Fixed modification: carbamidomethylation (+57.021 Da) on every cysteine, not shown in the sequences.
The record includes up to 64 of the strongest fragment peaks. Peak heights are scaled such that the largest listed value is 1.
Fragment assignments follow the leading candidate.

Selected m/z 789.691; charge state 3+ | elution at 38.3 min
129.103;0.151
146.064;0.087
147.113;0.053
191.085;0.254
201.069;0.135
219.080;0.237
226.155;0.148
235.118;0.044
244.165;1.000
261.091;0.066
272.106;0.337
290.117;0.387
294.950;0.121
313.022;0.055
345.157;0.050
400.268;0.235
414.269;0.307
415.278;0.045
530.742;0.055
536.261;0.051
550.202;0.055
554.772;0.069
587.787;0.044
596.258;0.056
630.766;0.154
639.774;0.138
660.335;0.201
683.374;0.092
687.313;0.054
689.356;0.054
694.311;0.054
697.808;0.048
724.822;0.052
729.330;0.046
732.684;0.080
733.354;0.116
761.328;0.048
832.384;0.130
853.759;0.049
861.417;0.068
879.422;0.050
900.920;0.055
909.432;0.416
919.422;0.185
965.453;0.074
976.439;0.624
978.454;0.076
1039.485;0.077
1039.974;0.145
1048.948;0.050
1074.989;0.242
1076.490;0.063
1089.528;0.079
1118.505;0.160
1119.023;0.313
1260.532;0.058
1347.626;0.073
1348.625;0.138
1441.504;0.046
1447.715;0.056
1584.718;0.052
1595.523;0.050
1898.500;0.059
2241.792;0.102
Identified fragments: 147.113 [y1]; 244.165 [y2]; 414.269 [y4]; 660.335 [y6]; 832.384 [y8]; 919.422 [y9]; 976.439 [y10]; 1089.528 [y11]; 1347.626 [y14]; 909.432 [y18++]; 1039.485 [y20++]; 1074.989 [y21++]; 1118.505 [y22++]; 219.080 [b2]; 290.117 [b3]; 550.202 [b5]; 596.258 [b11++]; 639.774 [b12++]; 724.822 [b14++]; 129.103 [y1-H2O]; 226.155 [y2-H2O]; 536.261 [y11-H2O++]; 900.920 [y18-NH3++]; 965.453 [y19-NH3++]; 201.069 [b2-H2O]; 272.106 [b3-H2O]; 1260.532 [b12-H2O]; 630.766 [b12-H2O++]; 687.313 [b13-H2O++]; 191.085 [a2]; 235.118 [internal PH]; 261.091 [internal ME]
Peptide: MSAMEPHHVNGSLGSGDMDGLPK
Confidence: high
Modified residues: none
Chemical formula: C97H155N29O34S3
Theoretical neutral mass: 2366.0453 Da
Intensity explained: 70%
From protein: Single-stranded DNA-binding protein 4 (SSBP4, Q9BWG4)
Protein positions: 318-340
Taxon: Homo sapiens
Order taken from the database: M4-E5, P6-V9, N10-G11, G16-D17, M18-D19, G20-L21

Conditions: organism=Homo sapiens. MS2 fragmentation method: HCD.